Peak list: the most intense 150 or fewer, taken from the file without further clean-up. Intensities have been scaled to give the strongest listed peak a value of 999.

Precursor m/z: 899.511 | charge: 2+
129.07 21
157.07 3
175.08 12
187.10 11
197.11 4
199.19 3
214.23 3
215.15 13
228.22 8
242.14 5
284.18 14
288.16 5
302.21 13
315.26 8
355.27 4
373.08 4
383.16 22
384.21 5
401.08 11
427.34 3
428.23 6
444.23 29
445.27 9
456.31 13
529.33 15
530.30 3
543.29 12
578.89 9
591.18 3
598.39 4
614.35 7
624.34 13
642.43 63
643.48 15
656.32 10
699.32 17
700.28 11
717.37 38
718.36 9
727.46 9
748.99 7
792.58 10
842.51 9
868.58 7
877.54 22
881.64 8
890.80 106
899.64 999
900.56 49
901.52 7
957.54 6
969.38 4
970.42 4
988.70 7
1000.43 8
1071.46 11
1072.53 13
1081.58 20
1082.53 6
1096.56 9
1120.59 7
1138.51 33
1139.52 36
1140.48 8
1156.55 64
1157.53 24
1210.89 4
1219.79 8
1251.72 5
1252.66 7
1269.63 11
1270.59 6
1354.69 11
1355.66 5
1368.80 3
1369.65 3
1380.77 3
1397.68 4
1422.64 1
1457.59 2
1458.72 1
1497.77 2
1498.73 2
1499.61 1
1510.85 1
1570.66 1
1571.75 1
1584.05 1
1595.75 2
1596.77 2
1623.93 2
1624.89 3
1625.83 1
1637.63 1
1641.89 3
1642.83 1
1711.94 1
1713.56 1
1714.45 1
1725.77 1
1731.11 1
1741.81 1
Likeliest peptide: TLSVKIPAGVDTGDRIR
How sure: 99%
Explained intensity: 32% | Measured neutral mass: 1797.007 Da | Residues the ladder does not order: T1-L2, P7-D11, T12-D14
Assigned peaks: precursor-H2O(2+) (890.80); y11 (1156.55); b6 (642.43); y6 (717.37); y11-NH3 (1139.52); y3 (444.23); y11 isotope (1157.53); b4-H2O (383.16); b11 (1081.58); b6 isotope (643.48); b5 (529.33); b3-H2O (284.18); b6-H2O (624.34); b3 (302.21); b2 (215.15); y1 (175.08); y12 (1269.63); a2 (187.10); b14 (1354.69); b4 (401.08); y11(2+) (578.89); y6 isotope (718.36); y3 isotope (445.27); y11-NH3 isotope (1140.48); y14(2+) (748.99); y12-NH3 (1252.66); a6 (614.35); y12 isotope (1270.59); b11 isotope (1082.53); y12-H2O (1251.72); y2 (288.16); b4-H2O isotope (384.21); b14 isotope (1355.66); y5-H2O (598.39); b2-H2O (197.11); y13 (1397.68); y3-NH3 (427.34); b5 isotope (530.30); y13-NH3 (1380.77); b16 isotope (1624.89); y1-H2O (157.07); b16 (1623.93); b15 (1510.85)

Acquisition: Enzyme: trypsin. Fragmentation was carried out by HCD, with Orbitrap Fusion as the instrument. The fragment scans are low resolution (about ±0.5 m/z).